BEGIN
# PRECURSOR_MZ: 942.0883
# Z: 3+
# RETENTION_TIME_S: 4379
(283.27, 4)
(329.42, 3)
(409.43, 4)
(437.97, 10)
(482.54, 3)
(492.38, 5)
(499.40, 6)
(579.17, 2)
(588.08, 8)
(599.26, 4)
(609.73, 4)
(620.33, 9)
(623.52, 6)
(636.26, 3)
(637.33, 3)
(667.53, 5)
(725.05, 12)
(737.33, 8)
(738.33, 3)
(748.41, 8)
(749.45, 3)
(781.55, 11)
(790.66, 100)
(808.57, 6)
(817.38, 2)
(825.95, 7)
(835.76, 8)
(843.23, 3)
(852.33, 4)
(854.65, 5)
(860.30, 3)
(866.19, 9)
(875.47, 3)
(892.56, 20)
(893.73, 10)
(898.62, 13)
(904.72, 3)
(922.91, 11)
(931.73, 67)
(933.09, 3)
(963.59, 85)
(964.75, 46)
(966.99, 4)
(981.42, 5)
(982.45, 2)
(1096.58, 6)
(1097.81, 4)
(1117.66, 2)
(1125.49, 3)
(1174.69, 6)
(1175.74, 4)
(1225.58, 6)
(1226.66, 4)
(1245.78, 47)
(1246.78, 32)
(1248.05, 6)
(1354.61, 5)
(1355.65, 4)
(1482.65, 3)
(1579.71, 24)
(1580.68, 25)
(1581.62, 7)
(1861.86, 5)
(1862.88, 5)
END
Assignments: 499.40: y4, 636.26: y5, 737.33: y6, 852.33: y7, 981.42: y8, 1096.58: y9, 1225.58: y10, 1354.61: y11, 1482.65: y13, 1579.71: y14, 790.66: y14²⁺, 825.95: y15²⁺, 854.65: y16²⁺, 1861.86: y18, 931.73: y18²⁺, 966.99: y19²⁺, 329.42: b1, 492.38: b2, 620.33: b3, 748.41: b4, 892.56: b6, 963.59: b7, 1117.66: b9, 1174.69: b10, 1245.78: b11, 898.62: b24³⁺, 781.55: y14-H2O²⁺, 875.47: b6-NH3, 437.97: b6-H2O²⁺, 738.33: y6 13C, 749.45: b4 13C, 893.73: b6 13C, 964.75: b7 13C, 982.45: y8 13C, 1175.74: b10 13C, 1226.66: y10 13C, 1246.78: b11 13C, 1355.65: y11 13C, 1580.68: y14 13C, 1862.88: y18 13C
Proposed sequence: [+229.1629]-VYQQSGAPGGAPGAEEDEDTHHDDL
Reliability: high, 99%
PTMs: a TMT 6/10/11-plex tag on the N-terminus; Monoisotopic mass: 2823.2423 Da; Precursor mass error: +0.3 ppm; Cleavages seen: 19 of 24; From protein: Luminal-binding protein 4 (PAPYR_3039, A0ABQ8UTB7); Protein's organism: Paratrimastix pyriformis; Precursor neutral mass: 2823.243 Da

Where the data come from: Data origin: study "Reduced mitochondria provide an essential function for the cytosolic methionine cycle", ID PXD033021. The sample is from Paratrimastix pyriformis. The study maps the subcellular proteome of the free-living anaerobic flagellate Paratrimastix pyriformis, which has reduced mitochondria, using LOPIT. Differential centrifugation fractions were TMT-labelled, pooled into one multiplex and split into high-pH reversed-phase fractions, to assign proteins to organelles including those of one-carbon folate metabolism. Recorded for this sample: material: cells; tmt channels: differential centrifugation subcellular fractions (LOPIT). The sample was digested using trypsin. Which instrument and fragmentation? Orbitrap Fusion and CID. Fragment m/z values are accurate only to about 0.5.